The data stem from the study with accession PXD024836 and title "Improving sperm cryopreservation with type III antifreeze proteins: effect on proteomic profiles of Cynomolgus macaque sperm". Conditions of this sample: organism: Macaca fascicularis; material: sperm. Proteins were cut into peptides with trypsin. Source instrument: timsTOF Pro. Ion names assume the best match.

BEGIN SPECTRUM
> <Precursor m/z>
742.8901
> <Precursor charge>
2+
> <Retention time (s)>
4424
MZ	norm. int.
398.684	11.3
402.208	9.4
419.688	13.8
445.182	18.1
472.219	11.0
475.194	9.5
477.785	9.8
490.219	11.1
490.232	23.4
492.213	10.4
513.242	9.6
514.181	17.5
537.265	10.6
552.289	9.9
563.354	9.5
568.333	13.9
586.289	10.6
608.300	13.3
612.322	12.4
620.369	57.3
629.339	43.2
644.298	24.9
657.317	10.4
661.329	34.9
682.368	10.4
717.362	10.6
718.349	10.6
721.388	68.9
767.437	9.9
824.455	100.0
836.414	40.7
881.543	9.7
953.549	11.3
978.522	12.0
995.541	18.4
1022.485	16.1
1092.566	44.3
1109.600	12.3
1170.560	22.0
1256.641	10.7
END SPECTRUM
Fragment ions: 563.35 -> y5, 620.37 -> y6 +G, 767.44 -> y7 +F, 824.46 -> y8 +G, 995.54 -> y9 +K[Carbamyl], 1109.60 -> y10 +N, 490.23 -> b4, 661.33 -> b5 +K[Carbamyl], 718.35 -> b6 +G, 978.52 -> y9-17, 1092.57 -> y10-17, 472.22 -> b4-18, 644.30 -> b5-17
Peptide matches:
1. DIFNK[Carbamyl]GFGFGLVK [90%]
PTMs: carbamylation on K5
Molecular formula: C71H105N17O18
Calculated mass: 1483.7823 Da
Precursor mass error: -11.2 ppm
Matched intensity: 45%
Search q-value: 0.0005
Residues whose order the peaks leave open: D1-F3, F9-K13